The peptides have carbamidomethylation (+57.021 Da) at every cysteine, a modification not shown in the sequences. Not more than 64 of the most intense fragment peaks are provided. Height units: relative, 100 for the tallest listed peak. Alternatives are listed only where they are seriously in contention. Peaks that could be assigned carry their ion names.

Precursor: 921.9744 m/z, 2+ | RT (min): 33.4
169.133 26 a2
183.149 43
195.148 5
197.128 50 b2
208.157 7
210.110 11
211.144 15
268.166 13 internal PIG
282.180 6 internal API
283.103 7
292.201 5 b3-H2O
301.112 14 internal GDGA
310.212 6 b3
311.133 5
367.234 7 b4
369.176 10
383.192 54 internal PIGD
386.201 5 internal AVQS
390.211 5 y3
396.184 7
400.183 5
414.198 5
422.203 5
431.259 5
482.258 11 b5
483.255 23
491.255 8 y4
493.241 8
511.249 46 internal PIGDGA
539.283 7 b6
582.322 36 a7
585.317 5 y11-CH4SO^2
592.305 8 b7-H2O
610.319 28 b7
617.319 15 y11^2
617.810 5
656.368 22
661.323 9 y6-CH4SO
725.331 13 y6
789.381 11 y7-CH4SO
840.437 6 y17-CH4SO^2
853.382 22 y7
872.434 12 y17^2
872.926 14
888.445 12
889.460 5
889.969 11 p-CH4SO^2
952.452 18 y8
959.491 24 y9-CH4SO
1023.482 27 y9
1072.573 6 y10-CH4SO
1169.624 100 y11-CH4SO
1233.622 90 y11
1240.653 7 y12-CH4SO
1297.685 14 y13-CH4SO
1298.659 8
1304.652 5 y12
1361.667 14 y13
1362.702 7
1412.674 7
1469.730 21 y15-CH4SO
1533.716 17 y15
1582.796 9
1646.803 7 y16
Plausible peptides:
1) VPIGDGAPIAVQSM(+15.99)TNTR (confidence 99%)
Mods: oxidation on M14
Molecular formula: C77H131N23O27S
Precursor mass error: +2.0 ppm
Matched intensity: 76%
Bonds covered: 13 of 17
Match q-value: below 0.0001
Order not fixed by the main ion series: P8-I9, S13-M14, N16-R18

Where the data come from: Enzymatic digestion was performed using trypsin. Acquisition: HCD on Q Exactive.